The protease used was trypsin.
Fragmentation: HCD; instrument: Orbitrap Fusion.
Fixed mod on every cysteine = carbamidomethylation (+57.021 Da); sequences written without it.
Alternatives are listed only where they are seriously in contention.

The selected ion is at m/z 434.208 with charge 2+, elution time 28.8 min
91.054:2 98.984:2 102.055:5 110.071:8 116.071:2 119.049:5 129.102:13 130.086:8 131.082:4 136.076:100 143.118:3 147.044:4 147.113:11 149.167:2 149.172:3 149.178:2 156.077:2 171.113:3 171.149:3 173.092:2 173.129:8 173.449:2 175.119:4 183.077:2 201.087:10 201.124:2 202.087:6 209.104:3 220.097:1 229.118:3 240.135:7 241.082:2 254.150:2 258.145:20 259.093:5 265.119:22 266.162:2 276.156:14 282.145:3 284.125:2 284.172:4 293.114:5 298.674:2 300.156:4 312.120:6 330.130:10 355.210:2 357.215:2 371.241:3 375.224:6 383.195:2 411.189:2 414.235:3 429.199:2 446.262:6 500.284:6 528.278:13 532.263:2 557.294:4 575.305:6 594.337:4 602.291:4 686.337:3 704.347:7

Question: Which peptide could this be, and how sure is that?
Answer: YEEAVEK (0.95)

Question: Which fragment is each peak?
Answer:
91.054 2 n/a
98.984 2 n/a
102.055 5 immonium E
110.071 8 n/a
116.071 2 n/a
119.049 5 n/a
129.102 13 y1-H2O
130.086 8 y1-NH3
131.082 4 n/a
136.076 100 immonium Y
143.118 3 AV-CO internal
147.044 4 n/a
147.113 11 y1
149.167 2 n/a
149.172 3 n/a
149.178 2 n/a
156.077 2 n/a
171.113 3 AV internal
171.149 3 n/a
173.092 2 EA-CO internal
173.129 8 n/a
173.449 2 n/a
175.119 4 n/a
183.077 2 EA-H2O internal
201.087 10 EA internal
201.124 2 VE-CO internal
202.087 6 n/a
209.104 3 n/a
220.097 1 n/a
229.118 3 VE internal
240.135 7 n/a
241.082 2 EE-H2O internal
254.150 2 n/a
258.145 20 y2-H2O
259.093 5 EE internal
265.119 22 a2
266.162 2 n/a
276.156 14 y2
282.145 3 EAV-H2O internal
284.125 2 n/a
284.172 4 n/a
293.114 5 b2
298.674 2 n/a
300.156 4 EAV internal
312.120 6 EEA-H2O internal
330.130 10 EEA internal
355.210 2 n/a
357.215 2 y3-H2O
371.241 3 n/a
375.224 6 y3
383.195 2 n/a
411.189 2 n/a
414.235 3 n/a
429.199 2 EEAV internal
446.262 6 y4
500.284 6 n/a
528.278 13 n/a
532.263 2 n/a
557.294 4 y5-H2O
575.305 6 y5
594.337 4 n/a
602.291 4 n/a
686.337 3 y6-H2O
704.347 7 y6

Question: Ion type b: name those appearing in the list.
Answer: b2.

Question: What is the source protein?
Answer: Tetratricopeptide repeat protein (HMPREF0397_0477, D5RB92), residues 733 to 739.

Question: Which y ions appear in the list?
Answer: y1, y2, y3, y4, y5 and y6.